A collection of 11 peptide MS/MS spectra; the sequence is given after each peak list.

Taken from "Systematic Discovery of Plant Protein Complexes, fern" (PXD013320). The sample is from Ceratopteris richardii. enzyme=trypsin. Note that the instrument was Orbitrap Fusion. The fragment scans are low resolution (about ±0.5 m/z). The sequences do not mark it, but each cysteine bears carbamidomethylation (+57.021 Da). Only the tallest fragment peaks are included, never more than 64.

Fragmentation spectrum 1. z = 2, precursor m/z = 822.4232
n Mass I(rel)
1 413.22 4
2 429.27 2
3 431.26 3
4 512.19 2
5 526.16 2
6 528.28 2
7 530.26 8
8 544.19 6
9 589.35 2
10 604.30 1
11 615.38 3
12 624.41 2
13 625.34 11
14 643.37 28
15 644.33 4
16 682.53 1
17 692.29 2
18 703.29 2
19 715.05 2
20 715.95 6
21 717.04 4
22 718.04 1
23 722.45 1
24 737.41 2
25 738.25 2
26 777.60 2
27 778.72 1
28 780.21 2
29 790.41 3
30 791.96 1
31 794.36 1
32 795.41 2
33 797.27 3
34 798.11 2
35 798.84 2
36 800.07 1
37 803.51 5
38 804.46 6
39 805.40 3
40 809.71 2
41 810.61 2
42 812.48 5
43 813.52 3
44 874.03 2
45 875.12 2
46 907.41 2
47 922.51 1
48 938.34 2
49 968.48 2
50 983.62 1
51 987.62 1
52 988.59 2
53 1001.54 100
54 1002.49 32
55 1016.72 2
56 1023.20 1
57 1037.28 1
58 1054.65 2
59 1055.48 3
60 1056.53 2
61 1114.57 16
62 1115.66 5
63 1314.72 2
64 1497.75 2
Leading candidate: VDDSLIPTGELEEVK - 0.90
Mass error: +1.0 ppm
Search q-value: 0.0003
Observed mass: 1642.832 Da
Order not fixed by the main ion series: V1-L5, P7-T8, G9-V14
Peak identities: b5-H2O (512.19), b5 (530.26), a6 (615.38), b6-H2O (625.34), b6 (643.37), b6 iso1 (644.33), y7 (803.51), y9 (1001.54), y9 iso1 (1002.49), y10 (1114.57), y10 iso1 (1115.66), b14 (1497.75)

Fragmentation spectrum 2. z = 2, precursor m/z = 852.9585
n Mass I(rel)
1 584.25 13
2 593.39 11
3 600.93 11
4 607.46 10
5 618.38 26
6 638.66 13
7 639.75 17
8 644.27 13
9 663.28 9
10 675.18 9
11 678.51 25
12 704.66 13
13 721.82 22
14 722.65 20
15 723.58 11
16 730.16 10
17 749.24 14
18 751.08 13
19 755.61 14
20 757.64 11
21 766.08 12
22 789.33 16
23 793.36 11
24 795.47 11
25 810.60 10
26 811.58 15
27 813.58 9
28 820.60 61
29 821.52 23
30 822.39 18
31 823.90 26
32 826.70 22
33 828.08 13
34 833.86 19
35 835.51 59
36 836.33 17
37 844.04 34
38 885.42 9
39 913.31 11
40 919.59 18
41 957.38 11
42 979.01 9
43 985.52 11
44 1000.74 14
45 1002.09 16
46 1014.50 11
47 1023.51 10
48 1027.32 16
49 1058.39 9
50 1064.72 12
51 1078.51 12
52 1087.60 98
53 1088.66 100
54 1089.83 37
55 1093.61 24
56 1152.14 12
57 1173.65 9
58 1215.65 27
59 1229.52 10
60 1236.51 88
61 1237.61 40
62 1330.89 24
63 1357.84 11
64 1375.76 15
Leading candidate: YVLNQPAVAASM[+15.9949]IGVR - 0.90
Mass error: -0.3 ppm
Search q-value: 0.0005
Observed mass: 1703.902 Da
Order not fixed by the main ion series: Y1-N4, P6-A7, S11-R16
Peak identities: b5 (618.38), y6 (678.51), y8 (820.60), y8 iso1 (821.52), prec-H2O^2 (844.04), b8 (885.42), y9 (919.59), y11 (1087.60), y12 (1215.65), b13-NH3 (1357.84)

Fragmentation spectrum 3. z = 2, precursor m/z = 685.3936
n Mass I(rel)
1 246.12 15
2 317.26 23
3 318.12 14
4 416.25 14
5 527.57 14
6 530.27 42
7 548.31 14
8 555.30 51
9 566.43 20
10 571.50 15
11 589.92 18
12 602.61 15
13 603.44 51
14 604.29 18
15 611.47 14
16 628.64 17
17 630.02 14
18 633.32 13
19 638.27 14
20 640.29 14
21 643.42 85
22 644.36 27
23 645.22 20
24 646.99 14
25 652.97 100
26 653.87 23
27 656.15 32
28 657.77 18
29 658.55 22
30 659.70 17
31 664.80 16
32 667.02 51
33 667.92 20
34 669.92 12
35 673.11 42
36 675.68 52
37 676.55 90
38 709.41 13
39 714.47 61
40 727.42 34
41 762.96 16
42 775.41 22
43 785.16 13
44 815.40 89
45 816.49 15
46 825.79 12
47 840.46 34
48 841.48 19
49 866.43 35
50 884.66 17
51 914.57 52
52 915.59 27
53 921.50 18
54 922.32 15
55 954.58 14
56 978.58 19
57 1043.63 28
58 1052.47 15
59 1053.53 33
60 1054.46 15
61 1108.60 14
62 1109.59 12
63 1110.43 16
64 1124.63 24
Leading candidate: LAAAEVTAINVAAR - 0.99
Mass error: +0.1 ppm
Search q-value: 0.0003
Observed mass: 1368.773 Da
Order not fixed by the main ion series: L1-A4, A13-R14
Peak identities: y2 (246.12), y3 (317.26), y4 (416.25), y5 (530.27), b6 (555.30), b7-H2O (638.27), y6 (643.42), y6 iso1 (644.36), prec-H2O^2 (676.55), b8-H2O (709.41), y7 (714.47), b8 (727.42), y8 (815.40), y8 iso1 (816.49), b9 (840.46), b9 iso1 (841.48), y9 (914.57), y9 iso1 (915.59), b10 (954.58), y10 (1043.63), b11 (1053.53), b11 iso1 (1054.46), b12 (1124.63)

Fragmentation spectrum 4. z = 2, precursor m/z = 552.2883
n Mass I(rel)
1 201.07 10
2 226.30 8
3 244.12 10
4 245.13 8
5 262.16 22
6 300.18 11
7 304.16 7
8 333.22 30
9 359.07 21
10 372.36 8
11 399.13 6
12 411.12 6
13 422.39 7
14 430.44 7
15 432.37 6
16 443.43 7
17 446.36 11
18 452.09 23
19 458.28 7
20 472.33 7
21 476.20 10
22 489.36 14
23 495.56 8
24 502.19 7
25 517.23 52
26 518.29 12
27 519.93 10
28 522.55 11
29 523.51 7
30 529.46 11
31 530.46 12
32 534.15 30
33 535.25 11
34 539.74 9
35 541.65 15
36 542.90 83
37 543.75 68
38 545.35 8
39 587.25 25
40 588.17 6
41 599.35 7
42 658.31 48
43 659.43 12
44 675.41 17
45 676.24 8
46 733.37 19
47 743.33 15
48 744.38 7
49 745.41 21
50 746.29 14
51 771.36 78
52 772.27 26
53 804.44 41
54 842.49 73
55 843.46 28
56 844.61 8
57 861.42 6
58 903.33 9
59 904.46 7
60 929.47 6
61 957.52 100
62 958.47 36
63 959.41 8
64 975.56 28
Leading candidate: RSDVEAIADK - 0.99
Mass error: +0.2 ppm
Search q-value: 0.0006
Observed mass: 1102.562 Da
Order not fixed by the main ion series: R1-S2
Peak identities: b2 (244.12), y2 (262.16), y3 (333.22), b3 (359.07), y4 (446.36), b4 (458.28), y5 (517.23), y5 iso1 (518.29), prec-H2O^2 (542.90), b5 (587.25), b5 iso1 (588.17), b6 (658.31), b6 iso1 (659.43), y7 (745.41), b7 (771.36), b7 iso1 (772.27), b8 (842.49), b8 iso1 (843.46), b9 (957.52), b9 iso1 (958.47)

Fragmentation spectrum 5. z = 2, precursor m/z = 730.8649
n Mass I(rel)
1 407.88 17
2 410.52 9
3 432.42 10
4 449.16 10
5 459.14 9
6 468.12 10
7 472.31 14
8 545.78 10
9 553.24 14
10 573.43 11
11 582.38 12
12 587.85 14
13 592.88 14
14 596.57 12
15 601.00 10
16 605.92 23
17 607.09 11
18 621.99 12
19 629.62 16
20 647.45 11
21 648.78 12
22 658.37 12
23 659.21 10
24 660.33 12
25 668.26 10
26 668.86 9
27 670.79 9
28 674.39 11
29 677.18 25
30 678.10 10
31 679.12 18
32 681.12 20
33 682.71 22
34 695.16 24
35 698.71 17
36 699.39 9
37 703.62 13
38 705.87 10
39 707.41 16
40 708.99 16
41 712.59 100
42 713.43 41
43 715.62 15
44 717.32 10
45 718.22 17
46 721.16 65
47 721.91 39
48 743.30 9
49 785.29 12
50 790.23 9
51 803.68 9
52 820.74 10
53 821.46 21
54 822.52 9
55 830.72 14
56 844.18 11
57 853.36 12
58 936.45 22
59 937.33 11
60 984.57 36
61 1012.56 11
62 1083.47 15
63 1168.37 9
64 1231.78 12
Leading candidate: FETVYYIHNFK - 0.99
Mass error: +1.1 ppm
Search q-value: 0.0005
Observed mass: 1459.715 Da
Order not fixed by the main ion series: F1-E2, I7-K11
Peak identities: a4 (449.16), b4-H2O (459.14), y9^2 (592.88), y5 (658.37), b6-H2O (785.29), y6 (821.46), y6 iso1 (822.52), y7 (984.57), y8 (1083.47)

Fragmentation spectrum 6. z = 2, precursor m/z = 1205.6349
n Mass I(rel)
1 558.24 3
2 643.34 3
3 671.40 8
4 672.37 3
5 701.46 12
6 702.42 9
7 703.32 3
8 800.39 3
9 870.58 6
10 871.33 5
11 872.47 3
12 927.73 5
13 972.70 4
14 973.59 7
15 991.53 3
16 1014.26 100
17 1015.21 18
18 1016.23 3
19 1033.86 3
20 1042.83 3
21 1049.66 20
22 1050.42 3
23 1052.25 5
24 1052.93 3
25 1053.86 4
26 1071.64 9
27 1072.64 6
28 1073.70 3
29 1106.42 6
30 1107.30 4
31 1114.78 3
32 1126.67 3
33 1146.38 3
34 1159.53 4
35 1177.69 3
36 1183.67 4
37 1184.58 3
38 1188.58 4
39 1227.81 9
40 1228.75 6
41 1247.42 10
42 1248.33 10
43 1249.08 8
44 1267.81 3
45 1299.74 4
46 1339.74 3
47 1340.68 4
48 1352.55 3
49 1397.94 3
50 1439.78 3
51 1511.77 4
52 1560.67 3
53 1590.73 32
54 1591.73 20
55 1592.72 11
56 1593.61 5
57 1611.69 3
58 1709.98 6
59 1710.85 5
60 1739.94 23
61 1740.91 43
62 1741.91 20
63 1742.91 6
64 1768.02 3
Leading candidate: AELPFIPGSEAAGVVTAVGPGVTDR - 0.90
Mass error: +0.5 ppm
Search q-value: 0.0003
Observed mass: 2409.255 Da
Order not fixed by the main ion series: A1-F5, P7-A12, G13-V14, T16-A17, G19-R25
Peak identities: b5 (558.24), a6 (643.34), b6 (671.40), b6 iso1 (672.37), y7 (701.46), y8 (800.39), y19^2 (870.58), y10 (972.70), y11 (1071.64), y11 iso1 (1072.64), b12 (1183.67), b12 iso1 (1184.58), y13 (1227.81), y13 iso1 (1228.75), b14 (1339.74), b18 (1709.98), b18 iso1 (1710.85), y19 (1739.94)

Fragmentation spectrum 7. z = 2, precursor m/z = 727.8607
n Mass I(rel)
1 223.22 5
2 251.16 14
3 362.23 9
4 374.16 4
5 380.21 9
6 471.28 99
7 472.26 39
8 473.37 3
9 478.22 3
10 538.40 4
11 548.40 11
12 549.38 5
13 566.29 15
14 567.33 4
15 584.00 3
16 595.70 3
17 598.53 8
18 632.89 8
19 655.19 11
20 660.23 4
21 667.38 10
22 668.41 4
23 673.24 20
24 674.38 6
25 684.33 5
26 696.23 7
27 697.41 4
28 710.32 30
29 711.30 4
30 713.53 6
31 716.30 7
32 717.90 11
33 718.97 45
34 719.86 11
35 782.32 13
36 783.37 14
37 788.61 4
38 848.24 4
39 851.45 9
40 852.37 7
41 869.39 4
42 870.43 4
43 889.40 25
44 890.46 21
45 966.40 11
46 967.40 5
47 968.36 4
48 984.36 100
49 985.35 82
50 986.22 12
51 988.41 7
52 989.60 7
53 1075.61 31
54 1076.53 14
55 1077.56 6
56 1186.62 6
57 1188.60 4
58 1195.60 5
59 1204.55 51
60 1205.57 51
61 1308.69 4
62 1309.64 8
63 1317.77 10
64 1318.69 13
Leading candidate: HLESVTDSDPNLK - 0.99
Mass error: +1.3 ppm
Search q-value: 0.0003
Observed mass: 1453.707 Da
Order not fixed by the main ion series: none
Peak identities: a2 (223.22), b2 (251.16), b3-H2O (362.23), y3 (374.16), b3 (380.21), y4 (471.28), y4 iso1 (472.26), b5-H2O (548.40), b5-H2O iso1 (549.38), b5 (566.29), b5 iso1 (567.33), b6 (667.38), b6 iso1 (668.41), y6 (673.24), y6 iso1 (674.38), prec-H2O^2 (718.97), b7 (782.32), b8-H2O (851.45), b8 (869.39), y8 (889.40), b9-H2O (966.40), b9 (984.36), y9 (988.41), y10 (1075.61), y10 iso1 (1076.53), y11-H2O (1186.62), b11 (1195.60), y11 (1204.55), b12 (1308.69), y12 (1317.77)

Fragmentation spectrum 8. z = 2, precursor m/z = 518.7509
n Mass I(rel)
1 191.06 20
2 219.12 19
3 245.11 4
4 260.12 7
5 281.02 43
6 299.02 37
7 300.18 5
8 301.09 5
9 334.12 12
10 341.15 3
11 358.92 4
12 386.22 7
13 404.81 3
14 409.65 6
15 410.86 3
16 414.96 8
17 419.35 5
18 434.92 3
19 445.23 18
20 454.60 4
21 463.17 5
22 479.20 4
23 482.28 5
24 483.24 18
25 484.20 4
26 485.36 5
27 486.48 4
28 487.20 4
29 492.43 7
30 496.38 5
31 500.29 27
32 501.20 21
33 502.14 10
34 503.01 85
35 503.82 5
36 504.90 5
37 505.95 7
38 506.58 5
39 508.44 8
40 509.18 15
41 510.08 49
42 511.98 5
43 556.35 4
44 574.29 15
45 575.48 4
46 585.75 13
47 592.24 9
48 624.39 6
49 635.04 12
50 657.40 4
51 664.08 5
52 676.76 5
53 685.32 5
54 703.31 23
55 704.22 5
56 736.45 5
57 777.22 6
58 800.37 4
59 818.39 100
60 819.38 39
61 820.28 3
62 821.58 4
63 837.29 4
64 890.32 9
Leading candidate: AFDEEGQLK - 0.99
Mass error: -0.0 ppm
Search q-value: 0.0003
Observed mass: 1035.487 Da
Order not fixed by the main ion series: G6-Q7
Peak identities: a2 (191.06), b2 (219.12), y2 (260.12), b3 (334.12), y7^2 (409.65), y4 (445.23), b4 (463.17), y8^2 (483.24), prec-H2O^2 (510.08), y5-H2O (556.35), y5 (574.29), y5 iso1 (575.48), b5 (592.24), y6-H2O (685.32), y6 (703.31), y6 iso1 (704.22), b7 (777.22), y7-H2O (800.37), y7 (818.39), y7 iso1 (819.38), b8 (890.32)

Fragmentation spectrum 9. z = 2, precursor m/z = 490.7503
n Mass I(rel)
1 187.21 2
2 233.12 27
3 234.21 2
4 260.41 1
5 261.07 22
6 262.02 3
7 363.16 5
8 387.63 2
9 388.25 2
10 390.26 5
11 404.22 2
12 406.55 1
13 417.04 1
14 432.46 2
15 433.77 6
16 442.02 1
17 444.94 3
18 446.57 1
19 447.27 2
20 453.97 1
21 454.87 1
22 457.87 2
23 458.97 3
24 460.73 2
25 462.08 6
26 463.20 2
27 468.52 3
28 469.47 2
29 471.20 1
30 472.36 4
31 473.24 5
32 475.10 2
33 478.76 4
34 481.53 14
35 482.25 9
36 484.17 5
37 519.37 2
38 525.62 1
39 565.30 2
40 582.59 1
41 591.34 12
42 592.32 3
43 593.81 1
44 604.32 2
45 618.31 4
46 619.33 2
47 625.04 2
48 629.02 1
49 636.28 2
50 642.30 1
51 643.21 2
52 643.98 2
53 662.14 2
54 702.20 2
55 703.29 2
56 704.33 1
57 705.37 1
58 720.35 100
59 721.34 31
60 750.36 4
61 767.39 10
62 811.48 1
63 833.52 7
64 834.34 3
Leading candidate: FLEEVSEK - 0.99
Mass error: -0.2 ppm
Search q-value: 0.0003
Observed mass: 979.486 Da
Order not fixed by the main ion series: S6-E7
Peak identities: a2 (233.12), b2 (261.07), y3 (363.16), b3 (390.26), prec-H2O^2 (481.53), b4 (519.37), y5 (591.34), y5 iso1 (592.32), b5 (618.31), b5 iso1 (619.33), y6 (720.35), y6 iso1 (721.34), y7 (833.52), b7 (834.34)

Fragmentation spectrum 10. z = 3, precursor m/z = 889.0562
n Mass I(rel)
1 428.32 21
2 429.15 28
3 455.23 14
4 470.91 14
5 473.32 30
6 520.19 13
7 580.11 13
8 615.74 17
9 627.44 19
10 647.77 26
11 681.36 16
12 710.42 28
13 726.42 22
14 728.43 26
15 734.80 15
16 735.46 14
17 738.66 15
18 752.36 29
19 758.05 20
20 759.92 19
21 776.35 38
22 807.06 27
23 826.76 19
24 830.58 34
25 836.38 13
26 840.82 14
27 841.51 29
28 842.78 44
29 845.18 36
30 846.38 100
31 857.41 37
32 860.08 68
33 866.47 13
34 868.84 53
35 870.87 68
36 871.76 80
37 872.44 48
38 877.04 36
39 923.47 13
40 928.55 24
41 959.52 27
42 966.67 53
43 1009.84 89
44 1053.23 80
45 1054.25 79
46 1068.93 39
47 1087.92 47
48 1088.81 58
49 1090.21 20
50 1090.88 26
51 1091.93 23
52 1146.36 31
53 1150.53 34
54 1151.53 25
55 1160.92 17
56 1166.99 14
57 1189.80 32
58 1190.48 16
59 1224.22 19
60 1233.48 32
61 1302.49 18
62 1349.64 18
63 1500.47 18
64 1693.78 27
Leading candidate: GTESDASSELPTEMQEPQEDSNRK - 0.90
Mass error: +0.4 ppm
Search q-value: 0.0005
Observed mass: 2664.147 Da
Order not fixed by the main ion series: G1-E3, E9-L10, P11-E13, Q15-K24
Peak identities: y10^2 (615.74), y11^2 (681.36), b8 (735.46), y14^2 (845.18), b9-H2O or b16^2 (846.38), b18^2 or b10-H2O (959.52), y17^2 (1009.84), y18^2 (1053.23), y19^2 (1088.81), y20^2 (1146.36), y21^2 (1189.80)

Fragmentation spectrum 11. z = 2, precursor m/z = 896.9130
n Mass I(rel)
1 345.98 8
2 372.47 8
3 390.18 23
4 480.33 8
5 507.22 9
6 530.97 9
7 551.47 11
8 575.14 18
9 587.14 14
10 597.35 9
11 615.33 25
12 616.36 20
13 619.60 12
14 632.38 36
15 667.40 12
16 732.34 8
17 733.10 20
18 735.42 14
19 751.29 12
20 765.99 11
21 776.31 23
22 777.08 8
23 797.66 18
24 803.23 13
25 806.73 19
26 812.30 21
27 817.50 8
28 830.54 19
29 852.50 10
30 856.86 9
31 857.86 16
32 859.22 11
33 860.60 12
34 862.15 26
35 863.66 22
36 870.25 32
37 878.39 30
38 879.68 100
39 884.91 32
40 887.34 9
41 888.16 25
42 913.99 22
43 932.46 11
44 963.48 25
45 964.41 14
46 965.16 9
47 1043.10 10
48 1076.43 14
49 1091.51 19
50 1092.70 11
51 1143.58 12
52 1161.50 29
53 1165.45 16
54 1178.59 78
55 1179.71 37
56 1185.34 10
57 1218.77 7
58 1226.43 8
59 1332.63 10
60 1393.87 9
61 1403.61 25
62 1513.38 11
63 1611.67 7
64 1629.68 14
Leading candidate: AVTEDVSQTETGNANEK - 0.99
Mass error: -0.5 ppm
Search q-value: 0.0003
Observed mass: 1791.811 Da
Order not fixed by the main ion series: A1-V6, T9-E10, N15-K17
Peak identities: y3 (390.18), y5 (575.14), b6-H2O (597.35), b6 (615.33), y6 (632.38), y7 (733.10), b8-H2O or y15^2 (812.30), b8 (830.54), prec-H2O^2 (888.16), y9 (963.48), y9 iso1 (964.41), y10 (1091.51), y10 iso1 (1092.70), b11-H2O (1143.58), b11 (1161.50), y11 (1178.59), y11 iso1 (1179.71), b12 (1218.77), b13 (1332.63), b14 (1403.61), b16-NH3 (1629.68)